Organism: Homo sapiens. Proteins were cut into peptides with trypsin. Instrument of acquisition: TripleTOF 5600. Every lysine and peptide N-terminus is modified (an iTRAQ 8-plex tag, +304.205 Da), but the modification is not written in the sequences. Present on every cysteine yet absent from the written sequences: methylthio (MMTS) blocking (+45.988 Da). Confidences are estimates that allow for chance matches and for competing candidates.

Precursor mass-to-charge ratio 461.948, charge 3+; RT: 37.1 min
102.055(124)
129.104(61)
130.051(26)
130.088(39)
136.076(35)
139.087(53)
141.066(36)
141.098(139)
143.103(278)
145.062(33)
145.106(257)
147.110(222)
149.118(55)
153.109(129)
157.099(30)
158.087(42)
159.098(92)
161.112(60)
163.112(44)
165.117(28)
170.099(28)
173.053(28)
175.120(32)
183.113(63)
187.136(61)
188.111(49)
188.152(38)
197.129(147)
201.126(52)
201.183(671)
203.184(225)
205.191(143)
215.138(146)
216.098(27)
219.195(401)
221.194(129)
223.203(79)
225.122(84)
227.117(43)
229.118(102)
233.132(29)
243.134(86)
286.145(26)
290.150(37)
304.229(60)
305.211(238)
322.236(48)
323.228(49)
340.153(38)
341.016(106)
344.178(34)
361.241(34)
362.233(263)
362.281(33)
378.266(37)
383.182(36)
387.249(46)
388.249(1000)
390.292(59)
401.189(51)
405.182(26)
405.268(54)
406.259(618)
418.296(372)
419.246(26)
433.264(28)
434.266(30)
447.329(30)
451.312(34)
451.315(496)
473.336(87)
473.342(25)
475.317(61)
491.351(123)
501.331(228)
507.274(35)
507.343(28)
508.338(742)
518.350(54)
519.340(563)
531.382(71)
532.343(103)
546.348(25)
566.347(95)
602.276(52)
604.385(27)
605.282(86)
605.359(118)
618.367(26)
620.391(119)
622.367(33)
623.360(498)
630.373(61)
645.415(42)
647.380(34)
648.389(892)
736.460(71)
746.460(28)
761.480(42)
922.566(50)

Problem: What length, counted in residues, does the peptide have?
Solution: It has 7 residues.

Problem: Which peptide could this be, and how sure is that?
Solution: TIELDGK 0.98

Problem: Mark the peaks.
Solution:
mz,ion
451.315,y(1)
508.338,y(2)
623.360,y(3)
736.460,y(4)
406.259,b(1)
519.340,b(2)
648.389,b(3)
761.480,b(4)
605.359,y(3)-H2O
501.331,b(2)-H2O
630.373,b(3)-H2O
378.266,a(1)
491.351,a(2)
620.391,a(3)
102.055,E immonium
305.211,intact tag

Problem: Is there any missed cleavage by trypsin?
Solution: None.

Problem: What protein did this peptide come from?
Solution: Ras-related protein Rab-8A (RAB8A, P61006), residues 49 to 55 (not unique: other genes encoding it, 4).